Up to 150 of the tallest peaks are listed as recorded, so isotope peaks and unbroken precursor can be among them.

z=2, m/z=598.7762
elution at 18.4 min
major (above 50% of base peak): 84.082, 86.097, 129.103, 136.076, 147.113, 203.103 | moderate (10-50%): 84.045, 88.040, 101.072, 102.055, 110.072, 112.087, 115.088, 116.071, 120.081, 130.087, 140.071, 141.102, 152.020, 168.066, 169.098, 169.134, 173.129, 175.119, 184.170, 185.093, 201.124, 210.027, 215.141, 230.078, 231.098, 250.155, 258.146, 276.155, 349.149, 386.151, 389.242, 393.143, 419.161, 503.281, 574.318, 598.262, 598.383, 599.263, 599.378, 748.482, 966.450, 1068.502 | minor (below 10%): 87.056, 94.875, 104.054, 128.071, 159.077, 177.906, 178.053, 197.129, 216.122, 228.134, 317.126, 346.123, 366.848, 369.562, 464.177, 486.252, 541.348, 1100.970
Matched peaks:
y1 +K	147.11
y2 +E	276.16
y3 +L	389.24
y4 +N	503.28
y5 +A	574.32
y8 +DNY	966.45
b2 +TE	231.10
b3 +D	346.12
y1-H2O	129.10
y1-NH3	130.09
y2-H2O	258.15
y4-NH3	486.25
a2	203.10
int(NYA)	349.15
int(DNYA)	464.18
E-H2O immonium	84.05
K-NH3 immonium	84.08
L/I immonium	86.10
N immonium	87.06
D immonium	88.04
E immonium	102.06
Y immonium	136.08
Interpretation: TEDNYANLEK, almost certain
Modified residues: none; Elemental formula: C50H77N13O21; Precursor mass error: +1.8 ppm; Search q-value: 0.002; Source protein: Merozoite surface protein 1 (MSP1, Q8I0U8); Observed mass: 1195.538 Da; Order taken from the database: T1-E2, N4-Y5

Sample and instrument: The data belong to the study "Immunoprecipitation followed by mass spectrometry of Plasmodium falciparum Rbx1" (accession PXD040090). Origin (species): Plasmodium falciparum 3D7. Interaction partners of the Plasmodium falciparum RING-box protein Rbx1 were identified by Myc-Trap immunoprecipitation from parasites episomally expressing myc-tagged PfRbx1. Wild type D10 parasites processed the same way served as the control, with three experiments each. Sample conditions: treatment: Myc-Trap immunoprecipitation; extract: anti-Myc immunoprecipitate eluate. enzyme=trypsin. Mass spectrometer Q Exactive HF, fragmentation HCD.